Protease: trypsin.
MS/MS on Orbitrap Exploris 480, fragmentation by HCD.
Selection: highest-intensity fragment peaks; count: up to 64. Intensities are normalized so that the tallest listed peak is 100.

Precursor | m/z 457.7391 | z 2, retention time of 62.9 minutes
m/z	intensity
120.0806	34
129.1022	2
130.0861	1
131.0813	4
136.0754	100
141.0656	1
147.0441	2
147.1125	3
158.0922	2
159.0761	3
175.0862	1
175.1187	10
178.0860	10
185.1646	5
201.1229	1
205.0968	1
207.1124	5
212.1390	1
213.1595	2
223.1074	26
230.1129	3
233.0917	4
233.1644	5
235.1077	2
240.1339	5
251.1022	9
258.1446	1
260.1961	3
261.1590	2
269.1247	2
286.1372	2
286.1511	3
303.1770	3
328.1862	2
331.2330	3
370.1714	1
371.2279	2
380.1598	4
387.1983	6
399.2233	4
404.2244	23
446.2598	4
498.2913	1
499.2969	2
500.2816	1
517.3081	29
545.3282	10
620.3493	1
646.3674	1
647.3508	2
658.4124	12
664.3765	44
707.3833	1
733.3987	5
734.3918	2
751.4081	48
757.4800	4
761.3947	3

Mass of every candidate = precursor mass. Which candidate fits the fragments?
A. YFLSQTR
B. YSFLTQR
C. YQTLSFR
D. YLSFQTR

The answer is YSFLTQR, option B.

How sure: 99%
Ions assigned: 120.0806 (immonium F), 136.0754 (immonium Y), 158.0922 (y1-NH3+), 175.1187 (y1+), 207.1124 (int SF-CO), 223.1074 (a2+), 230.1129 (int TQ), 233.0917 (b2-H2O+), 233.1644 (int FL-CO), 235.1077 (int SF), 251.1022 (b2+), 261.1590 (int FL), 286.1511 (y2-NH3+), 303.1770 (y2+), 370.1714 (a3+), 380.1598 (b3-H2O+), 387.1983 (y3-NH3+), 404.2244 (y3+), 499.2969 (y4-H2O+), 500.2816 (y4-NH3+), 517.3081 (y4+), 646.3674 (y5-H2O+), 647.3508 (y5-NH3+), 664.3765 (y5+), 733.3987 (y6-H2O+), 751.4081 (y6+)
Apparently also in the isolation window: GTVIVDALK, charge 2, m/z 458.28; its peaks: 147.1125 (y1+), 159.0761 (b2+), 258.1446 (b3+), 260.1961 (y2+), 331.2330 (y3+), 371.2279 (b4+), 446.2598 (y4+), 545.3282 (y5+), 658.4124 (y6+), 757.4800 (y7+)